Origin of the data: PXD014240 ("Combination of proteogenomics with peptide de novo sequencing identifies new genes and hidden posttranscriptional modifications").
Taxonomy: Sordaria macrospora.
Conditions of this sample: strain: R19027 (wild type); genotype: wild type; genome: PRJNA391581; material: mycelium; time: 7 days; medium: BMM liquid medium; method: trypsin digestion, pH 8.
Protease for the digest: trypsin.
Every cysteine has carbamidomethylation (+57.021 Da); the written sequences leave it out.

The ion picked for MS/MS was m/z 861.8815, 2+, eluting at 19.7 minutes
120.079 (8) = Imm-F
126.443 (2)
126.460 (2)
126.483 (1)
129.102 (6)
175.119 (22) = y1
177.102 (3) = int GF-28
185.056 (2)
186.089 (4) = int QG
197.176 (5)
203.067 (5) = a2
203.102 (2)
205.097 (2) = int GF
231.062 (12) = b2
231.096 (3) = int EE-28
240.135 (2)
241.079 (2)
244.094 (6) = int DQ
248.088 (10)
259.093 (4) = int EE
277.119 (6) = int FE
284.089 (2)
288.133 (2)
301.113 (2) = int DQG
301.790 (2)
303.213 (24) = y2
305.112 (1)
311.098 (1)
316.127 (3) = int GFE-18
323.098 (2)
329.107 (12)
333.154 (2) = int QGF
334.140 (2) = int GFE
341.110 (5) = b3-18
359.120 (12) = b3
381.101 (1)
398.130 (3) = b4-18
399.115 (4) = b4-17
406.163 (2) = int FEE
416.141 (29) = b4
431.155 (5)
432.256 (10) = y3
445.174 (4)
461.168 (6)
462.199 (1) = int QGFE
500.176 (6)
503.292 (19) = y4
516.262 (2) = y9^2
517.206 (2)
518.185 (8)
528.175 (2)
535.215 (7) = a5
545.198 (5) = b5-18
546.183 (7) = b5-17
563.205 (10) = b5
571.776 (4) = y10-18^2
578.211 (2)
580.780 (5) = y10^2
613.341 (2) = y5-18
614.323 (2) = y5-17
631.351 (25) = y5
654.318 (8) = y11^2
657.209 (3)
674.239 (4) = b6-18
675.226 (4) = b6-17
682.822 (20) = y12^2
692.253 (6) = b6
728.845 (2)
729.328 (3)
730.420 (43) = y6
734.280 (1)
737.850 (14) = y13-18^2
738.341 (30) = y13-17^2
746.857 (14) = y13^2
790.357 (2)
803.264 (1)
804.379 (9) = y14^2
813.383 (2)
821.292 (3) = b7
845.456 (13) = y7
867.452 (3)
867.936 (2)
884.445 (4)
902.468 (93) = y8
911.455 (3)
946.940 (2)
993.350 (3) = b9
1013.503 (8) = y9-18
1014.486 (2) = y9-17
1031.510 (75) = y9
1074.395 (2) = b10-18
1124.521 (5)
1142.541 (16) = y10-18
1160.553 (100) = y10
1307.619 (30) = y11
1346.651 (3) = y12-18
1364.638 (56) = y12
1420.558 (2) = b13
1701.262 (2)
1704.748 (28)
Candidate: DDQGFEEGDVQAEKR (99%)
Molecular formula: C70H107N21O30; Calculated mass: 1721.7493 Da; Mass error: -0.5 ppm; Share of listed intensity explained: 84%; Cleavages seen: 14 of 14; Protein: Alpha-glucosidase (SMACR_03080, A0A8S8ZNW3); Protein's organism: Sordaria macrospora; Precursor neutral mass: 1721.748 Da; Order taken from the database: none